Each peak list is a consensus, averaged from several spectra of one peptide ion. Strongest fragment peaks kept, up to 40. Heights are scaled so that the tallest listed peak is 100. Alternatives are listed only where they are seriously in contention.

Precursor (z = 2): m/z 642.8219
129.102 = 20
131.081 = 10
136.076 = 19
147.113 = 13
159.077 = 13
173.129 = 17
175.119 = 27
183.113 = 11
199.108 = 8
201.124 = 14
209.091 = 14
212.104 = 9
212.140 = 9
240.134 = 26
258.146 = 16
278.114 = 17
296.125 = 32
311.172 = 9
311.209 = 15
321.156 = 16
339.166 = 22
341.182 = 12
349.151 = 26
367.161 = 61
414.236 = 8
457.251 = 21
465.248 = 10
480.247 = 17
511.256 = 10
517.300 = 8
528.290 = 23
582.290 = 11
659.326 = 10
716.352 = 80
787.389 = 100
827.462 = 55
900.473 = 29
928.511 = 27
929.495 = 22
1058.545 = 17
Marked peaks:
131.081	SA-28 internal
159.077	SA internal
175.119	y1
199.108	a2
209.091	b2-18
296.125	b3-18
367.161	b4-18
457.251	y4
480.247	b5-18
528.290	y5
659.326	y6
716.352	y7
787.389	y8
900.473	y9
1058.545	y11
Peptide matches:
* EPSALAGMAGPQR | 99%
Mods: none
Theoretical neutral mass: 1283.6292 Da
Intensity explained: 52%
Protein: D-serine dehydratase (dsdA, P00926)
Protein positions: 384-396
Taxon: Escherichia coli

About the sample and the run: The analysed material came from Escherichia coli. Ions fragmented via HCD.